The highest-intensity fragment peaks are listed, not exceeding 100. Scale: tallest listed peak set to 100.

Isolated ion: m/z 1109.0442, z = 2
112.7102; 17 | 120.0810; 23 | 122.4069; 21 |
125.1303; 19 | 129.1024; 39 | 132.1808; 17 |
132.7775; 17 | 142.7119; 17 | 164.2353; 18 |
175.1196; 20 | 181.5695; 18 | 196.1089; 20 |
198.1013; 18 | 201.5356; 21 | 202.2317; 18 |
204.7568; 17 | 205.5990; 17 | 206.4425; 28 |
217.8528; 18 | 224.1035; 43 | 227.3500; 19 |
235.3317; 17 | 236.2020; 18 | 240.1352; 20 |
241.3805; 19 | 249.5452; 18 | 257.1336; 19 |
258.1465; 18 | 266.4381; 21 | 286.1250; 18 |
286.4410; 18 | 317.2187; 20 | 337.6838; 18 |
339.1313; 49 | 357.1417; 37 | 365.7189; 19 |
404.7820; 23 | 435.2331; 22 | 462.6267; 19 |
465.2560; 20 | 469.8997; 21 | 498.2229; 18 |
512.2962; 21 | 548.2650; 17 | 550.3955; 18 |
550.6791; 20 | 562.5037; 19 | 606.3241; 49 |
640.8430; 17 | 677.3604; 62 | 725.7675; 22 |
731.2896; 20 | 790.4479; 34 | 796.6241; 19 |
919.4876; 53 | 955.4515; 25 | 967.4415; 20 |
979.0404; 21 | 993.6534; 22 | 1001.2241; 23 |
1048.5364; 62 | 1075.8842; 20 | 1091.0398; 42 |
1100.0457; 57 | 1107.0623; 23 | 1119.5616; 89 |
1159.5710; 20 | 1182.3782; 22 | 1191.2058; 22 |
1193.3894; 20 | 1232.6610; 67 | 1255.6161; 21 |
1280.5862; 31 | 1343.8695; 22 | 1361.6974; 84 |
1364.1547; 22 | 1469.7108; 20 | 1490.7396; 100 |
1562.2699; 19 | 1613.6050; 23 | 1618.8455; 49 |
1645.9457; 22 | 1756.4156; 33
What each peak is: y(1) +R = 175.1196; y(6) = 606.3241; y(7) +A = 677.3604; y(8) +L = 790.4479; y(9) +E = 919.4876; y(10) +E = 1048.5364; y(11) +A = 1119.5616; y(12) +L = 1232.6610; y(13) +E = 1361.6974; y(14) +E = 1490.7396; y(15) +K = 1618.8455; b(3) +(ac)-QAD = 357.1417; b(2)-H2O = 224.1035; b(3)-H2O = 339.1313; b(8)-H2O = 967.4415; p-H2O^2 = 1100.0457; internal LSG-H2O = 240.1352; internal LSG = 258.1465
Interpretation: (ac)-QADLEKEELAEELASSLSGR
Est. probability: 99%
Formula: C92H153N25O38
Calculated monoisotopic mass: 2216.0808 Da
Error: -3.2 ppm
Share of listed intensity explained: 40%
Bond coverage: 12 of 19
Species: Homo sapiens
Measured neutral mass: 2216.074 Da

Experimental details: Sample source (organism): Homo sapiens. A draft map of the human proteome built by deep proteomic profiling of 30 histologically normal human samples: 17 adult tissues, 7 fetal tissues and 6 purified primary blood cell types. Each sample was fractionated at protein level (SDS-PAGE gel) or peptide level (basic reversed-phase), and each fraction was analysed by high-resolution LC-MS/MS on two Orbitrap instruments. Sample details: clinical group: histologically normal; time: adult; material: prostate; extract: SDS-PAGE gel protein fractionation; method: gel fractionation, LTQ Orbitrap Elite; fraction: 05. Peptides were produced with trypsin as the protease. The peptide ions were fragmented by HCD.